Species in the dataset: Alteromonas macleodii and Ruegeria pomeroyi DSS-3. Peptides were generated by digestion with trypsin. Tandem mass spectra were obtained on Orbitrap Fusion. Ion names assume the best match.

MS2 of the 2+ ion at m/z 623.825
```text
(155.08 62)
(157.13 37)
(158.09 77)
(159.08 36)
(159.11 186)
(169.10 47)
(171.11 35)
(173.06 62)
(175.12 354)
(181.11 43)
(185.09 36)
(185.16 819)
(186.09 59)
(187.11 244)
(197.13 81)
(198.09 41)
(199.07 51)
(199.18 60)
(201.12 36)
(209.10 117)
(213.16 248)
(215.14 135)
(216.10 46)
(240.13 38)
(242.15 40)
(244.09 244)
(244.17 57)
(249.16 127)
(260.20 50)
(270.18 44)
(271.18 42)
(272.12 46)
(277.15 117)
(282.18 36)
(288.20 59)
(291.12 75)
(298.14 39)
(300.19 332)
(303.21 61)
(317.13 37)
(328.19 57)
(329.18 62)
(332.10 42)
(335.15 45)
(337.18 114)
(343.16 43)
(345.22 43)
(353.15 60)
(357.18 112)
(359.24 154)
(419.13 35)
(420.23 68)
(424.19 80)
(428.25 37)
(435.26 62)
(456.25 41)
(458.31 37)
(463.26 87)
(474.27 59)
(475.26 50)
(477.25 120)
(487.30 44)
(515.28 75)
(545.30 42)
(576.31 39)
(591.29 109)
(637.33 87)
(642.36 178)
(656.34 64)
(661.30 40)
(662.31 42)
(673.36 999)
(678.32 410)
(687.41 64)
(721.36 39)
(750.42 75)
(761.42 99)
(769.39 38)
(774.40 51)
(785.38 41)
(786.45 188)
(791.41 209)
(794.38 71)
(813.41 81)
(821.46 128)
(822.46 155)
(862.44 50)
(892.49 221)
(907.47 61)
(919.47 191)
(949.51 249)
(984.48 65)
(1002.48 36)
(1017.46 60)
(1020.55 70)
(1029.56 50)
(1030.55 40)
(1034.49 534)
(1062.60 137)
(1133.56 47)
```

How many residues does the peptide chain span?
12 amino acid residues.

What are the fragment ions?
260.20 y2 +LK
420.23 y3 +C[+57.0215]
477.25 y4 +G
591.29 y5 +N
678.32 y6 +S
791.41 y7 +I
862.44 y8 +A
919.47 y9 +G
1034.49 y10 +D
1133.56 y11 +V
213.16 b2 +LV
328.19 b3 +D
456.25 b5 +GA
661.30 y6-NH3
1017.46 y10-NH3
185.16 a2
300.19 a3
428.25 a5
242.15 int. GAI
244.09 int. DGA
272.12 int. VDG
329.18 int. GAIS
332.10 int. NGC[+57.0215]
343.16 int. VDGA
357.18 int. DGAI
419.13 int. SNGC[+57.0215]

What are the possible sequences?
LVDGAISNGC[+57.0215]LK [0.99]

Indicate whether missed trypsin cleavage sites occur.
No site was missed.

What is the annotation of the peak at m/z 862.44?
The m/z 862.44 peak is y8, meaning the last 8 residues (AISNGCLK), charge 1+.

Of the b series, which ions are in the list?
b2, b3 and b5.